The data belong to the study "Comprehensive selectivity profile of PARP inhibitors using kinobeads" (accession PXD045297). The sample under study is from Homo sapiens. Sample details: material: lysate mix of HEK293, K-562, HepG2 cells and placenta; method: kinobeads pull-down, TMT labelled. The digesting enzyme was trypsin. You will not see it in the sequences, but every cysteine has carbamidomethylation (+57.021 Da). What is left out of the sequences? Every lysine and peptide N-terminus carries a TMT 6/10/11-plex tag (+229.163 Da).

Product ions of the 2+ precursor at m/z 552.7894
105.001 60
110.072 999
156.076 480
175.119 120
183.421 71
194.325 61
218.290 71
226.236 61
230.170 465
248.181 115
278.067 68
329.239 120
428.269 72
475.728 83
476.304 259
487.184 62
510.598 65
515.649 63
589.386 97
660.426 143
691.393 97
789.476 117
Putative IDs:
- VFLAECH - almost certain
Modified residues: only the fixed ones | Molecular formula: C47[13C]4H78N11[15N]O13S | Theoretical neutral mass: 1103.5637 Da | Bonds covered: 6 of 6 | From protein: High affinity nerve growth factor receptor (NTRK1, P04629) | Location: 524-530 | Taxon: Homo sapiens | Observed mass: 1103.564 Da | Cleavage: one end was not made by the enzyme
Assigned peaks: {"110.07": "immonium H", "156.08": "y1", "230.17": "cleaved tag", "329.24": "b1", "476.30": "b2", "589.39": "b3", "660.43": "b4", "789.48": "b5"}